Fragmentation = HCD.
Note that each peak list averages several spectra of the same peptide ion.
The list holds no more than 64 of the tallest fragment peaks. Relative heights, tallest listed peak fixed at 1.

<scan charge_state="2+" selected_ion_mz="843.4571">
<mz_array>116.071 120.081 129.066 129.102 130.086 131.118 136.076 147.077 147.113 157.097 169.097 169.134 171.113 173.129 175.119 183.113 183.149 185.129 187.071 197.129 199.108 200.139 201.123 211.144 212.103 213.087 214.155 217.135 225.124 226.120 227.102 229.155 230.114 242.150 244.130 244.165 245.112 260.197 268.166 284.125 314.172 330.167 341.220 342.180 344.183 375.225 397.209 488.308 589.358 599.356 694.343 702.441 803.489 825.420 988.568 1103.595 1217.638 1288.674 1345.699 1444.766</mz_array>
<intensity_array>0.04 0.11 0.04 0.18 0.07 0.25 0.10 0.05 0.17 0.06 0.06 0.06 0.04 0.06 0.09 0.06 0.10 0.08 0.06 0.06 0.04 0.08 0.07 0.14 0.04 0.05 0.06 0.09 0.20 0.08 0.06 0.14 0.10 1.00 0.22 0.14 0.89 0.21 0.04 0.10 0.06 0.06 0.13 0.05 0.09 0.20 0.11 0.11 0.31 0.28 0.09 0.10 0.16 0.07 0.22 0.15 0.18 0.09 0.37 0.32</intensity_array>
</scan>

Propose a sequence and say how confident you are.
{"IQVGANDGQTITIDLK": "firm, 99%"}

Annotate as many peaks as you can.
129.066 -> GA internal; 129.102 -> y1-H2O; 130.086 -> y1-NH3; 147.113 -> y1; 157.097 -> VG internal; 212.103 -> QT-H2O internal; 214.155 -> a2; 225.124 -> b2-NH3; 230.114 -> QT internal; 242.150 -> b2; 260.197 -> y2; 330.167 -> TID internal; 341.220 -> b3; 342.180 -> VGAN internal; 375.225 -> y3; 488.308 -> y4; 589.358 -> y5; 702.441 -> y6; 803.489 -> y7; 988.568 -> y9; 1103.595 -> y10; 1217.638 -> y11; 1288.674 -> y12; 1345.699 -> y13; 1444.766 -> y14